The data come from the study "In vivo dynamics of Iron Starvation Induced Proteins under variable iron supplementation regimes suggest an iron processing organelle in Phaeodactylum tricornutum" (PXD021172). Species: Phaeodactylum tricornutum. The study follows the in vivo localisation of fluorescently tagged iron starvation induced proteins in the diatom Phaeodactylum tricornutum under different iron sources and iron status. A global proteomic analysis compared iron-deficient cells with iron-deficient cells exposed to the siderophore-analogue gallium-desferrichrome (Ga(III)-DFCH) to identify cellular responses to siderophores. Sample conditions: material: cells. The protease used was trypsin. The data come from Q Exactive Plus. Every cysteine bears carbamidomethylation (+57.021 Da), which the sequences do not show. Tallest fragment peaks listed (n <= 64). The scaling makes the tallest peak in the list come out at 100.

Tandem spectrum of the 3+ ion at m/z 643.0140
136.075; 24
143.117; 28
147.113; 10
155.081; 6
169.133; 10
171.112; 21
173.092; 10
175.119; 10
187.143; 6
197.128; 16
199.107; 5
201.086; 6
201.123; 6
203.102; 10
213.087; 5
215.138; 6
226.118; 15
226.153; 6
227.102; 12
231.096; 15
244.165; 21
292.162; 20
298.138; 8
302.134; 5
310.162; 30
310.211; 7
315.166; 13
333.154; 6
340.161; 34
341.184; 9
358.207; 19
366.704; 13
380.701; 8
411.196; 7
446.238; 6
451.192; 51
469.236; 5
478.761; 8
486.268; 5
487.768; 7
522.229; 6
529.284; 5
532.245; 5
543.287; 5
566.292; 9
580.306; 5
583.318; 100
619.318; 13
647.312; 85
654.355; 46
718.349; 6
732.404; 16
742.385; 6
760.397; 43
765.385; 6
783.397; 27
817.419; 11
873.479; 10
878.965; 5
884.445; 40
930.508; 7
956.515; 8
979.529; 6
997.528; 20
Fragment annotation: 143.117 a2; 147.113 y1; 169.133 internal PV-CO; 171.112 b2; 173.092 internal EA-CO; 187.143 internal LT-CO; 197.128 internal PV; 199.107 internal PE-CO; 201.086 internal EA; 203.102 internal TE-CO; 213.087 internal TE-H2O; 215.138 internal LT; 226.118 internal PQ; 226.153 y2-H2O; 227.102 internal PE; 231.096 internal TE; 244.165 y2; 292.162 y5++; 298.138 internal APE; 302.134 internal TEA; 310.211 internal PVL; 340.161 internal PQN; 341.184 y3-NH3; 358.207 y3; 411.196 internal APQN; 451.192 internal PEAH(+15.99); 469.236 y4-NH3; 486.268 y4; 566.292 y5-NH3; 583.318 y5; 647.312 internal PEAH(+15.99)PV; 654.355 y6; 718.349 b7; 765.385 y7-H2O; 783.397 y7; 817.419 b8; 878.965 y16++; 884.445 y8; 930.508 b9; 997.528 y9
Call: VAPEAH(+15.99)PVLLTEAPQNPK
Confidence: 50%
Also possible: VAPEAHP(+15.99)VLLTEAPQNPK - 10%; VAP(+15.99)EAHPVLLTEAPQNPK - 10%
Too few site-determining ions to place the modification firmly.
Precursor neutral mass: 1926.020 Da